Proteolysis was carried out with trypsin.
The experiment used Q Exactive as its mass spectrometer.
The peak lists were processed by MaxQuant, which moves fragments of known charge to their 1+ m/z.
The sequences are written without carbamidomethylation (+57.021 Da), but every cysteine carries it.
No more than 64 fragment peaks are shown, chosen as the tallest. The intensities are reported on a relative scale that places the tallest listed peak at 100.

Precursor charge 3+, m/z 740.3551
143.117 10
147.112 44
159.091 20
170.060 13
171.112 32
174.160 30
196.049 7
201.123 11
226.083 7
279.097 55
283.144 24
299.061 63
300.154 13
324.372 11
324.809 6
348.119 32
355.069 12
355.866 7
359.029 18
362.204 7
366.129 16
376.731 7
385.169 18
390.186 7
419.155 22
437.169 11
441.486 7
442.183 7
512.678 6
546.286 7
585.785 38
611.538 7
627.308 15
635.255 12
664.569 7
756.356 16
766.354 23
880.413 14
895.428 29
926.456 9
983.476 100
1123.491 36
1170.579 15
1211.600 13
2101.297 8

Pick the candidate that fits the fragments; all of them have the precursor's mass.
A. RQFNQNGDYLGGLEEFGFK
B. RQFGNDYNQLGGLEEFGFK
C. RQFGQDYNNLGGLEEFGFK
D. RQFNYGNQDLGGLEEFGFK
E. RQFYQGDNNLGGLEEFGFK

Answer: D, RQFNYGNQDLGGLEEFGFK.

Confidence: near certain, 99%
Ion assignments: {"y1": 147.112, "y5": 627.308, "y6": 756.356, "y8": 926.456, "y9": 983.476, "y11": 1211.600, "b4": 546.286, "b6": 766.354, "b7": 880.413, "b9": 1123.491, "internal-GLE": 300.154}